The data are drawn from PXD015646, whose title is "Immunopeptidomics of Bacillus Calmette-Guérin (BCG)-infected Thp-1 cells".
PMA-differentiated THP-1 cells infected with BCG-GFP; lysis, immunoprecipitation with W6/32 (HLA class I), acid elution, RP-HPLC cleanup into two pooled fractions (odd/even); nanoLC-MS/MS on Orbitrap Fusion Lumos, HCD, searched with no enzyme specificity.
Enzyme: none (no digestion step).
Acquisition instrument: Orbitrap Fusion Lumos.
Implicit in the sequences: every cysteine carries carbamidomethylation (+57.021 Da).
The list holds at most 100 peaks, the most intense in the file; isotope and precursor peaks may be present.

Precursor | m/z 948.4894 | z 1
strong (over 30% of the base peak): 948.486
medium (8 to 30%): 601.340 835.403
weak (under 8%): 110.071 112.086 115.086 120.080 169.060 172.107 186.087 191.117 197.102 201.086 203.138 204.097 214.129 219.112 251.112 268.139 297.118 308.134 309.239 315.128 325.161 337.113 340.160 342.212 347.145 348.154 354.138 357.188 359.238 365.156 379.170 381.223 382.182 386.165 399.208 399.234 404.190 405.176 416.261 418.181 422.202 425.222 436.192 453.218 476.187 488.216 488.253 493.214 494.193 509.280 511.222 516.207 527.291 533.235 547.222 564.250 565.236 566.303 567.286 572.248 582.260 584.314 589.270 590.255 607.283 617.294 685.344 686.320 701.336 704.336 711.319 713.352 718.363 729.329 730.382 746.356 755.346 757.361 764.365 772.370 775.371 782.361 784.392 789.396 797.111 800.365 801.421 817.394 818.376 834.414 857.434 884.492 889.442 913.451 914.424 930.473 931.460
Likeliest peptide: FAEGQGRAL, probability 99%
Calculated monoisotopic mass: 947.4825 Da | Error: -0.4 ppm | Share of listed intensity explained: 79% | Cleavages seen: 8 of 8 | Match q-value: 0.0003 | Stretches of unproven order: none
Fragment ions: 948.486 p | 601.340 y6 | 746.356 b7 | 931.460 p-NH3 | 789.396 a8 | 930.473 p-H2O | 729.329 b7-NH3 | 219.112 b2 | 817.394 b8 | 186.087 int GQ | 718.363 a7 | 297.118 int EGQ-H2O | 348.154 b3 | 533.235 b5 | 405.176 b4 | 800.365 b8-NH3 | 120.080 immonium F | 191.117 a2 | 416.261 y4 | 315.128 int EGQ | 801.421 y8 | 584.314 y6-NH3 | 399.234 y4-NH3 | 730.382 y7 | 201.086 int AE | 516.207 b5-NH3 | 359.238 y3 | 572.248 b6-H2O | 590.255 b6 | 203.138 y2 | 784.392 y8-NH3 | 713.352 y7-NH3 | 399.208 int GQGR | 386.165 int AEGQ | 214.129 int GR | 527.291 y5-NH3 | 112.086 immonium R-NH3